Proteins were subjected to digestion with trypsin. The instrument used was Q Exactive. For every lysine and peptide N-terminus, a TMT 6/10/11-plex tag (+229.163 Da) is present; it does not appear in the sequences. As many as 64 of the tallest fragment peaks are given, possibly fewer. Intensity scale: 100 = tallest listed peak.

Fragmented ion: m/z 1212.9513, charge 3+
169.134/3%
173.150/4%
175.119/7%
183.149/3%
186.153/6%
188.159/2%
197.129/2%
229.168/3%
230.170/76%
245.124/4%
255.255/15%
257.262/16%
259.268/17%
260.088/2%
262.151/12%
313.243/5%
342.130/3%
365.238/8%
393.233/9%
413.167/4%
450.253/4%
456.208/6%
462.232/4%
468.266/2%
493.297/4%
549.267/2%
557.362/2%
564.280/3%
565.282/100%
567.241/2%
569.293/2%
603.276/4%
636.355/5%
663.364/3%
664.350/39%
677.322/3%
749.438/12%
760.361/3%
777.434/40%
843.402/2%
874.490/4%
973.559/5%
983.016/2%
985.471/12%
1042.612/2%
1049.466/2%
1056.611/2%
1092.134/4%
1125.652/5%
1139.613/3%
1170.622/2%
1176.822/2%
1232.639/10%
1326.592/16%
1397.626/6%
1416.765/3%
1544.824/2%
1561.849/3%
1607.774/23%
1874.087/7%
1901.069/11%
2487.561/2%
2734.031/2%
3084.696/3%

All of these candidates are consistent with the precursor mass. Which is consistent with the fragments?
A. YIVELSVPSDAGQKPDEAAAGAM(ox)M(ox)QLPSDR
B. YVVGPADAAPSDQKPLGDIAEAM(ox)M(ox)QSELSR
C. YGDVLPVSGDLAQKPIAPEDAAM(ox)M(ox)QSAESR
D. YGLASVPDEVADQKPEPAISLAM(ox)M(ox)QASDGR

The answer is YGDVLPVSGDLAQKPIAPEDAAM(ox)M(ox)QSAESR, option C.

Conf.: 0.99
What each peak is: internal PV-CO at 169.134 | y1 at 175.119 | internal PV at 197.129 | intact tag at 230.170 | y2-NH3 at 245.124 | internal SGD at 260.088 | y2 at 262.151 | internal PED at 342.130 | a1 at 365.238 | b1 at 393.233 | internal APED at 413.167 | b2 at 450.253 | internal PVSGD at 456.208 | y4 at 462.232 | y5 at 549.267 | internal AQK at 557.362 | b3 at 565.282 | internal PVSGDL at 569.293 | a4 at 636.355 | b4 at 664.350 | y6 at 677.322 | a5 at 749.438 | y7-CH4SO at 760.361 | b5 at 777.434 | b6 at 874.490 | b7 at 973.559 | y10-CH4SO at 1049.466 | b16^2 at 1056.611 | b17^2 at 1092.134 | b10 at 1232.639 | b12 at 1416.765 | b13 at 1544.824